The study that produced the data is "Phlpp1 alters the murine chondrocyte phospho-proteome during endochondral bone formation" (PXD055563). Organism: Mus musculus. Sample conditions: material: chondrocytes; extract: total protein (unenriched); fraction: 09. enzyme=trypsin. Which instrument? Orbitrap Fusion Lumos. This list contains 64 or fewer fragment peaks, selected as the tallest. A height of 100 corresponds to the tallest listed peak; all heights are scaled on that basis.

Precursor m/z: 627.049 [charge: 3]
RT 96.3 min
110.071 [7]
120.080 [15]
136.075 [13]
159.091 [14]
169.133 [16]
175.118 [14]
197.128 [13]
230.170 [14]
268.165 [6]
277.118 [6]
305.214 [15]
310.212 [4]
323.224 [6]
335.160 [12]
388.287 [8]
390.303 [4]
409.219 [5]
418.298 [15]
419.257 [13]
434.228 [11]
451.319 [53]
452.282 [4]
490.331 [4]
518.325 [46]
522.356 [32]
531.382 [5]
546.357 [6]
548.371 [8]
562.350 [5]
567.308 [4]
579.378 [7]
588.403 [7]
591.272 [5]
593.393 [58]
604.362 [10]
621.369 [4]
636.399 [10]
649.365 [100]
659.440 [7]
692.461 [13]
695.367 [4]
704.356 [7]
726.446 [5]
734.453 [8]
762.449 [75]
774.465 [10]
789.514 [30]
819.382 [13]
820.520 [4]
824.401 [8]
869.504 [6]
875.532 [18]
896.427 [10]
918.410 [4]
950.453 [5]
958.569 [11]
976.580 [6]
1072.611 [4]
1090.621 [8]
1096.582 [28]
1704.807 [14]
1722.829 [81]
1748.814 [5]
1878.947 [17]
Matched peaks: 451.319 (y1+ +K[+304.2071]), 522.356 (y2+ +A), 593.393 (y3+ +A), 692.461 (y4+ +V), 789.514 (y5+ +P), 452.282 (y6++ +N), 419.257 (b1+ +[+304.2071]-N), 518.325 (b2+ +V), 649.365 (b3+ +M), 762.449 (b4+ +I), 875.532 (b5+ +L), 976.580 (b6+ +T), 1090.621 (b7+ +N), 958.569 (b6-H2O+), 1072.611 (b7-H2O+), 490.331 (a2+), 734.453 (a4+), 621.369 (parent-NH3+++), 169.133 (PV-CO internal), 197.128 (PV internal), 268.165 (PVA internal), 305.214 (intact tag)
Sequences that fit:
1. [+304.2071]-NVMILTNPVAAK[+304.2071] (confidence 0.99)
PTMs: a TMTpro tag on the N-terminus and a TMTpro tag on K12
Formula: C72[13C]14H149N17[15N]4O22S
Calculated mass: 1878.1258 Da
Bonds covered: 11 of 11
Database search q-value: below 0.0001
From protein: Testin (Tes, P47226)
Location: 95-106
Measured neutral mass: 1878.125 Da
Order not fixed by the main ion series: none